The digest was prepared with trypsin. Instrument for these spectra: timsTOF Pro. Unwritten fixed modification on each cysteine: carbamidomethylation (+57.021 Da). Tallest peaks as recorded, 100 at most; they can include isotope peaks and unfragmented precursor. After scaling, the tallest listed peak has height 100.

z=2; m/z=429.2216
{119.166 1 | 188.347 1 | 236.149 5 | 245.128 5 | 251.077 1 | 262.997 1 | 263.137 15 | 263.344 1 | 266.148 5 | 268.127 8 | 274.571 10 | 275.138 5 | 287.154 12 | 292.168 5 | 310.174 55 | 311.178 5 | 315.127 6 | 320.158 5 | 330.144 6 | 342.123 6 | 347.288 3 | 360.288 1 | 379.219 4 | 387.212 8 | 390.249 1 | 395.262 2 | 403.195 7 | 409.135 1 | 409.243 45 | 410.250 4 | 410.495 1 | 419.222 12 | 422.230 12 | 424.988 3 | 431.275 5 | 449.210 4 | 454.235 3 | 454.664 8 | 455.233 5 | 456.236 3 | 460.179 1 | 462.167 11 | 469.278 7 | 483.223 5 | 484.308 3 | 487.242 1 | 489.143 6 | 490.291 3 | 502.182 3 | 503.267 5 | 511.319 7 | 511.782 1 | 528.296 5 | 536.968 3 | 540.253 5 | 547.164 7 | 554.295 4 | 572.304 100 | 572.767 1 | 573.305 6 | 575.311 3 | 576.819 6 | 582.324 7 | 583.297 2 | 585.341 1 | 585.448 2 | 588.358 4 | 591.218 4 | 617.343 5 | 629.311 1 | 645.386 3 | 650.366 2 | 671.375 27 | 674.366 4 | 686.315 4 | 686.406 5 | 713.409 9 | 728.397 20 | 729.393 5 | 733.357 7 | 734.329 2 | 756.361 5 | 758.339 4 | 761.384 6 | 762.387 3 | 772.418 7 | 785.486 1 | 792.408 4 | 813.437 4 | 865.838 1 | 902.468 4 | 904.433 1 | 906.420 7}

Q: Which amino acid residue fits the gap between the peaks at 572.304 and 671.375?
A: The residue mass of valine (V) is 99.068, which matches the gap of 99.071.

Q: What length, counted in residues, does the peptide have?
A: 7 residues in total.

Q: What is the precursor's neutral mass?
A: 856.429 Da, calculated as (m/z − 1.00728) × 2.

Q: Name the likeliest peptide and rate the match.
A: EGVYVYK - 95%

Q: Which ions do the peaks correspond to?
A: 310.17: y2, 409.24: y3, 572.30: y4, 671.38: y5, 728.40: y6, 449.21: b4, 554.30: y4-H2O, 268.13: b3-H2O, 263.14: internal-VY, 320.16: internal-GVY, 311.18: y2 iso1, 410.25: y3 iso1, 573.31: y4 iso1

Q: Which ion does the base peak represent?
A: The signal at m/z 572.304 is annotated y4: the last 4 residues (YVYK), charge 1+.